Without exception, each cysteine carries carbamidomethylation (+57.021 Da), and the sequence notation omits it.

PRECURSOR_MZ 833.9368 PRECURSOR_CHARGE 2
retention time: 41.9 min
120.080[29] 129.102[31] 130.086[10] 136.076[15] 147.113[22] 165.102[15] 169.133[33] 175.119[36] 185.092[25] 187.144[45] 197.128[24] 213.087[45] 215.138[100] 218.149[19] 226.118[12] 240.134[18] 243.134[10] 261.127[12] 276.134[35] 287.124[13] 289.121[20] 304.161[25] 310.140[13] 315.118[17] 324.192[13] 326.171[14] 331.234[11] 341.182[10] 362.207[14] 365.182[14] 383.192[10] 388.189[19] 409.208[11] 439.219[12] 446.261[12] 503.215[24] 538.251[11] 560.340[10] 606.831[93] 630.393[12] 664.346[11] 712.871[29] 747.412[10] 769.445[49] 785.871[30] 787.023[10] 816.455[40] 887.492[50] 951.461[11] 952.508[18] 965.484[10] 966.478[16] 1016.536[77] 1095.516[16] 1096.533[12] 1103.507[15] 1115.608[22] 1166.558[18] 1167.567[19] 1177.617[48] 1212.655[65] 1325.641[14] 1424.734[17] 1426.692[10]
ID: EIPDPVEAGEEVKVR
Match confidence: 99%
Chemical formula: C72H119N19O26; Monoisotopic mass: 1665.8574 Da; Mass error: +1.0 ppm; Intensity explained: 40%; Backbone bonds with an ion: 9 of 14; From protein: Protein-glutamine gamma-glutamyltransferase 2 (TGM2, P21980); Taxon: Homo sapiens; Measured neutral mass: 1665.859 Da
Annotated peaks: {"y1": 175.119, "y5": 630.393, "y7": 816.455, "y8": 887.492, "y9": 1016.536, "y10": 1115.608, "y11": 1212.655, "y11^2+": 606.831, "y12^2+": 664.346, "y13": 1424.734, "y13^2+": 712.871, "b2": 243.134, "a2": 215.138, "internal PDP": 310.140, "internal IPD": 326.171, "internal PDPV": 409.208, "internal PDPVE": 538.251}

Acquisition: The sample under study is from Homo sapiens. Experimental condition: clinical group: histologically normal; time: fetal; material: heart; extract: basic reversed-phase peptide fractionation; method: basic reversed-phase fractionation, LTQ Orbitrap Elite; fraction: 13. The technique used to fragment the peptides was HCD.